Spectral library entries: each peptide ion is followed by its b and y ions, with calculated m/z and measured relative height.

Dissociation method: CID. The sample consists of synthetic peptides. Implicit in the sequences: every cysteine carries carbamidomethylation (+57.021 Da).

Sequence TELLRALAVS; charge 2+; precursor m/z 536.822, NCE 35
205.12 3 y2
231.10 3 b2
276.16 5 y3
344.18 2 b3
399.25 1 b7++
421.78 2 y8++
434.77 12 b8++
457.27 3 b4
460.28 1 y5
484.30 100 b9++
486.30 2 y9++
613.37 2 b5
616.38 2 y6
684.40 1 b6
729.46 2 y7
797.49 23 b7
842.55 6 y8
868.53 19 b8
967.59 3 b9

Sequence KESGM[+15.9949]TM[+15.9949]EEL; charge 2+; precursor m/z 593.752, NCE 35
258.14 4 b2
261.14 3 y2
345.18 1 b3
390.19 4 y3
399.16 6 b7++
463.68 9 b8++
528.20 100 b9++
537.22 19 y4
549.23 10 b5
638.27 5 y5
650.28 3 b6
797.32 51 b7
842.33 2 y7
926.36 17 b8
929.36 8 y8
1055.40 10 b9
1058.40 4 y9

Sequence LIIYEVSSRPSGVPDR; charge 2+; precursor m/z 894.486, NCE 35
340.26 3 b3
387.20 11 y3
442.24 1 y8++
485.76 1 y9++
486.27 3 y4
503.32 2 b4
529.27 6 y10++
531.30 2 b9++
543.29 3 y5
578.81 18 y11++
579.83 5 b10++
630.32 2 y6
632.37 4 b5
643.33 3 y12++
701.39 3 b13++
724.86 5 y13++
727.37 54 y7
731.43 4 b6
749.92 2 b14++
781.40 10 y14++
807.43 2 b15++
818.47 3 b7
837.94 6 y15++
883.47 5 y8
905.50 3 b8
970.51 1 y9
1057.54 2 y10
1061.60 40 b9
1156.61 2 y11
1158.65 3 b10
1245.68 4 b11
1285.65 11 y12
1302.71 5 b12
1401.77 36 b13
1498.83 1 b14
1561.80 5 y14
1613.85 100 b15

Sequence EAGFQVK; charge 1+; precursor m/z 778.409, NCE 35
246.18 11 y2
258.11 10 b3
374.24 31 y3
405.18 21 b4
521.31 29 y4
533.24 60 b5
578.33 77 y5
632.30 81 b6
649.37 100 y6

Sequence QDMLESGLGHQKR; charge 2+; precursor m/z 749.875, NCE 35
375.13 12 b3
431.27 12 y3
441.75 12 y8++
562.81 6 y10++
568.33 19 y4
598.77 12 b11++
617.26 31 b5
625.35 38 y5
628.33 100 y11++
704.29 12 b6
738.44 12 y6
795.46 25 y7
882.49 50 y8
1011.53 25 y9
1124.62 6 y10
1324.63 6 b12

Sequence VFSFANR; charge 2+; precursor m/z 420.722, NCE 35
247.14 40 b2
289.16 7 y2
334.18 7 b3
360.20 8 y3
371.19 2 y6++
481.24 1 b4
507.27 9 y4
594.30 100 y5
741.37 3 y6

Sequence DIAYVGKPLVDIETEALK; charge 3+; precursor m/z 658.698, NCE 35
229.12 12 b2
300.16 10 b3
331.23 2 y3
460.28 6 y4
463.22 12 b4
509.28 2 y9++
528.81 2 b10++
561.32 10 y5
562.29 21 b5
586.32 8 b11++
614.35 6 y11++
619.31 4 b6
642.86 8 b12++
678.39 4 y12++
690.37 19 y6
707.38 79 b13++
747.40 21 b7
756.44 77 y14++
757.91 23 b14++
822.43 4 b15++
837.97 54 y15++
844.46 2 b8
857.95 4 b16++
873.49 100 y16++
914.49 10 b17++
918.48 10 y8
957.54 4 b9
1056.61 4 b10
1171.64 4 b11

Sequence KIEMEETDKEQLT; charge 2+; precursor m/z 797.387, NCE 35
242.19 2 b2
361.21 2 y3
371.23 7 b3
482.24 4 y8++
502.27 6 b4
552.77 2 b9++
617.29 8 b10++
618.35 14 y5
631.31 12 b5
676.80 1 y11++
681.32 37 b11++
733.37 10 y6
737.86 100 b12++
760.35 24 b6
834.42 8 y7
861.40 11 b7
963.46 8 y8
976.43 32 b8
1092.51 6 y9
1104.52 18 b9
1223.55 10 y10
1233.57 16 b10
1352.59 10 y11
1361.63 5 b11
1465.67 5 y12

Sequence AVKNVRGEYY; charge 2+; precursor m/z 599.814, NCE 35
182.08 2 y1
299.21 2 b3
345.14 13 y2
413.25 5 b4
427.75 4 b8++
474.19 3 y3
509.28 28 b9++
512.32 2 b5
514.76 100 y8++
564.30 10 y9++
668.42 8 b6
687.31 11 y5
725.44 1 b7
786.38 16 y6
854.48 17 b8
900.42 52 y7
1017.55 6 b9
1028.52 18 y8

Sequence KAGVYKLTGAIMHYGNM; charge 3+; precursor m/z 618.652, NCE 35
264.10 4 y2
311.13 1 y5++
321.12 1 y3
356.23 4 b4
380.74 4 b7++
431.26 4 b8++
459.77 3 b9++
484.19 11 y4
495.29 4 b10++
519.29 7 b5
547.74 4 y10++
551.83 11 b11++
604.28 11 y11++
621.24 1 y5
647.39 8 b6
668.33 4 y12++
685.88 24 b13++
749.86 11 y13++
752.29 17 y6
760.47 7 b7
767.42 20 b14++
795.93 24 b15++
799.40 3 y14++
827.91 41 y15++
852.95 58 b16++
861.52 5 b8
863.43 100 y16++
865.37 16 y7
936.41 5 y8
989.58 1 b10
993.43 14 y9
1094.48 9 y10
1207.56 3 y11

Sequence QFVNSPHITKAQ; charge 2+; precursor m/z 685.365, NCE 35
346.21 22 y3
375.20 22 b3
447.26 89 y4
489.25 11 b4
498.27 22 y9++
547.80 33 y10++
560.34 33 y5
576.28 22 b5
612.33 100 b11++
621.34 22 y11++
697.40 11 y6
794.45 89 y7
881.48 33 y8
923.47 44 b8
995.53 56 y9
1024.52 22 b9
1094.60 33 y10
1152.62 11 b10
1223.65 22 b11

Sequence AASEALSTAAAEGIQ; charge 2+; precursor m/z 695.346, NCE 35
260.16 3 y2
317.18 15 y3
359.16 3 b4
430.19 7 b5
446.22 23 y4
517.26 38 y5
543.28 61 b6
588.30 53 y6
630.31 25 b7
659.34 37 y7
731.36 17 b8
760.38 26 y8
802.39 30 b9
847.42 100 y9
873.43 29 b10
944.47 25 b11
960.50 15 y10
1031.54 7 y11
1073.51 46 b12
1130.53 10 b13
1160.58 3 y12
1243.62 68 b14

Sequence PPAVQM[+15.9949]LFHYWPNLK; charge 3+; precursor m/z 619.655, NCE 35
365.22 4 b4
410.72 4 y6++
471.29 44 y4
479.25 28 y7++
493.28 8 b5
519.27 52 b9++
552.78 8 y8++
600.80 32 b10++
640.31 16 b6
657.37 40 y5
682.84 4 y10++
693.84 32 b11++
746.87 12 y11++
753.40 20 b7
796.41 24 y12++
799.38 52 b13++
820.44 56 y6
831.93 44 y13++
855.93 32 b14++
880.45 100 y14++
900.46 24 b8
957.49 24 y7
1104.56 8 y8

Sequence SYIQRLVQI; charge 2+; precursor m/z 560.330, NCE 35
251.10 12 b2
260.16 30 y2
359.23 8 y3
364.19 7 b3
381.22 1 b6++
430.75 10 b7++
435.28 23 y7++
472.31 7 y4
492.25 3 b4
494.78 96 b8++
516.81 1 y8++
628.41 12 y5
648.35 8 b5
756.47 18 y6
761.43 18 b6
860.50 100 b7
869.56 14 y7
988.56 7 b8